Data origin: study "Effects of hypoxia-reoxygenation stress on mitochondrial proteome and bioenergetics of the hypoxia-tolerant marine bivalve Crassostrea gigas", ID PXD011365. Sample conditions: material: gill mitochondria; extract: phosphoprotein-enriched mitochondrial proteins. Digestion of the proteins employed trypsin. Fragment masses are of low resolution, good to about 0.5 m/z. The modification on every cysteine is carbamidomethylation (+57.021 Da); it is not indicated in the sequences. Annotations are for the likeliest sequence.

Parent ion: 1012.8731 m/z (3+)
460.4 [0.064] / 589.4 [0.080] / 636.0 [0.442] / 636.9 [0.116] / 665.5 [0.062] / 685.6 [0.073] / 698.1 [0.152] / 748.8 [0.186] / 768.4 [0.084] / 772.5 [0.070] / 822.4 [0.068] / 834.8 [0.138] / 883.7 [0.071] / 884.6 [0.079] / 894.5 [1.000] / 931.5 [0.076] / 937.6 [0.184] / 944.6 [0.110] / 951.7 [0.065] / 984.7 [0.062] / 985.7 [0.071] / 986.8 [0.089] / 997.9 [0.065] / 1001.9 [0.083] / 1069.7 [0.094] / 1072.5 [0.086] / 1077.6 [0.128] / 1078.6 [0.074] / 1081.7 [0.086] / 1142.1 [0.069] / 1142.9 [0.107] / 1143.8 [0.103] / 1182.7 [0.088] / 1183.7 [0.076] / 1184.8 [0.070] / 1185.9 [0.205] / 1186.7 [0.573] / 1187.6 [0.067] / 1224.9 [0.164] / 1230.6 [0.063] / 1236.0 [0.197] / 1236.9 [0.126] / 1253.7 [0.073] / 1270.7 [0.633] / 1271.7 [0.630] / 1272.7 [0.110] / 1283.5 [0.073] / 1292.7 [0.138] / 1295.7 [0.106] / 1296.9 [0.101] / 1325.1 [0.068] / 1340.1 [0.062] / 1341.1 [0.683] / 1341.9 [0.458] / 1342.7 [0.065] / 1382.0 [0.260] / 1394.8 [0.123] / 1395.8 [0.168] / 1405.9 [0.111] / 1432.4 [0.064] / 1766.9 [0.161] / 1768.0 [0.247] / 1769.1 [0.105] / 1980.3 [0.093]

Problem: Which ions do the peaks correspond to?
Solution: 460.4 y4; 589.4 y5; 944.6 y8; 1072.5 y9; 1270.7 y11; 636.0 y11(2+); 685.6 y12(2+); 822.4 y15(2+); 984.7 y18(2+); 1077.6 y19(2+); 1236.0 y22(2+); 1405.9 y25(2+); 883.7 b8; 1069.7 b9; 1182.7 b10; 1295.7 b11; 1394.8 b12; 698.1 b12(2+); 748.8 b13(2+); 834.8 b15(2+); 1766.9 b16; 1224.9 b22(2+); 1325.1 b24(2+); 1253.7 y11-NH3; 1142.1 y20-H2O(2+); 1183.7 b10 isotope; 1271.7 y11 isotope; 1296.9 b11 isotope

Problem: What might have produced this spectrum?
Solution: EPLPEGLFWLLVTGDVPTQQQVEAITR, confident

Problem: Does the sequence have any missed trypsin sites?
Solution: None were missed.

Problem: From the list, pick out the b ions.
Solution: b8, b9, b10, b11, b12, b13, b15, b16, b22 and b24.

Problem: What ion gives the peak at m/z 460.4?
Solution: It is y4 at m/z 460.4: the last 4 residues (AITR), charge 1+.

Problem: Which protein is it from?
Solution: Citrate synthase (A0A8W8MWR9), residues 115 to 141 (other genes whose proteins hold it: 5).